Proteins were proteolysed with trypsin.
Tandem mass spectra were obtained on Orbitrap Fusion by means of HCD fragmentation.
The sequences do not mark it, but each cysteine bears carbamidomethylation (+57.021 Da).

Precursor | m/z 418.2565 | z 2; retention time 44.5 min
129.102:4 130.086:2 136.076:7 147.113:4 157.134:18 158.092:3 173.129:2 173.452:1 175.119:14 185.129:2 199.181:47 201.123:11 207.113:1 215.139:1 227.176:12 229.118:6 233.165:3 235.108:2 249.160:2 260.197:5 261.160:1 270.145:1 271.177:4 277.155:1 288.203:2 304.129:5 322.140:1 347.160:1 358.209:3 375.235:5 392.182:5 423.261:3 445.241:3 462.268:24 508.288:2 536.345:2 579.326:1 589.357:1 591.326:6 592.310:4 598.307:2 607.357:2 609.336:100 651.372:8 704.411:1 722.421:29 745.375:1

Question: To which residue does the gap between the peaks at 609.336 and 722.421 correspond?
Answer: Spacing 113.085 -> leucine or isoleucine (L/I), residue mass 113.084.

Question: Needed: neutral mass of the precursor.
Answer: First m/z − 1.00728, then × 2: 834.498 Da.

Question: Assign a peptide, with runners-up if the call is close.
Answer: {"ILFSSIR": 0.99}

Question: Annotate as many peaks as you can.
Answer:
m/z 175.12: y1
m/z 288.20: y2
m/z 375.24: y3
m/z 462.27: y4
m/z 609.34: y5
m/z 722.42: y6
m/z 227.18: b2
m/z 158.09: y1-NH3
m/z 271.18: y2-NH3
m/z 358.21: y3-NH3
m/z 445.24: y4-NH3
m/z 591.33: y5-H2O
m/z 592.31: y5-NH3
m/z 704.41: y6-H2O
m/z 199.18: a2
m/z 173.13: int SI-CO
m/z 201.12: int SI
m/z 207.11: int FS-CO
m/z 233.17: int LF-CO
m/z 235.11: int FS
m/z 261.16: int LF
m/z 304.13: int FSS-H2O
m/z 322.14: int FSS

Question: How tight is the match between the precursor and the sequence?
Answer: Calculated m/z: 418.2554; error: +2.5 ppm.